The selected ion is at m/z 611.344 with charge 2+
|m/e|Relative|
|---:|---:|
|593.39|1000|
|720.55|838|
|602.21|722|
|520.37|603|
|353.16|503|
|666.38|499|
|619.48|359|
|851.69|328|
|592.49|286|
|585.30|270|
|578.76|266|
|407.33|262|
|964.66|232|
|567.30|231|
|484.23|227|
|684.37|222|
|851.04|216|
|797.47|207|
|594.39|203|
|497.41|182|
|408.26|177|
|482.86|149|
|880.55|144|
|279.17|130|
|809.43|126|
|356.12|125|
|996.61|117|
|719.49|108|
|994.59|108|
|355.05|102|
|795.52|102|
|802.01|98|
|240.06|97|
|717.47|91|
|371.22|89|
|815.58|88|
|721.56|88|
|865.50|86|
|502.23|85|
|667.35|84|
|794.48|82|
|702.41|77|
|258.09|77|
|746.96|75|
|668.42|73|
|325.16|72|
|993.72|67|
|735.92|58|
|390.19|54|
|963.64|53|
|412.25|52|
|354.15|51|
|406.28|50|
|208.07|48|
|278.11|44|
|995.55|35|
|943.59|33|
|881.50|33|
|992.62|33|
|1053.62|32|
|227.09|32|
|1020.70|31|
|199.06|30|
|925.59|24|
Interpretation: EQLMTVLQAGK[+4.0251]
Confidence in the match: 0.99
Molecular formula: C52H88[2H]4N14O17S
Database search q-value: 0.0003
Order taken from the database: E1-Q2, A9-K11
Peak annotations: b2 = 258.09 | y3 = 279.17 | b3-H2O = 353.16 | b3 = 371.22 | y4 = 407.33 | y9^2 = 482.86 | b4-H2O = 484.23 | b4 = 502.23 | y5 = 520.37 | b5-H2O = 585.30 | parent-H2O^2 = 602.21 | y6 = 619.48 | b6-H2O = 684.37 | b6 = 702.41 | y7 = 720.55 | y7 iso1 = 721.56 | b7-H2O = 797.47 | b7 = 815.58 | y8 = 851.69 | b8-H2O = 925.59 | b8 = 943.59 | y9 = 964.66 | b9-H2O = 996.61 | b10-H2O = 1053.62

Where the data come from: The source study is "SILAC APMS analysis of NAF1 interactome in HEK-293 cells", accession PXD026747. The sample was obtained from Homo sapiens. Experimental condition: strain: Flp-In T-REx 293; material: cells; time: 3 h induction. The peptides result from digestion with trypsin. The peptides were measured on LTQ Orbitrap Elite. Fragment masses are of low resolution, good to about 0.5 m/z.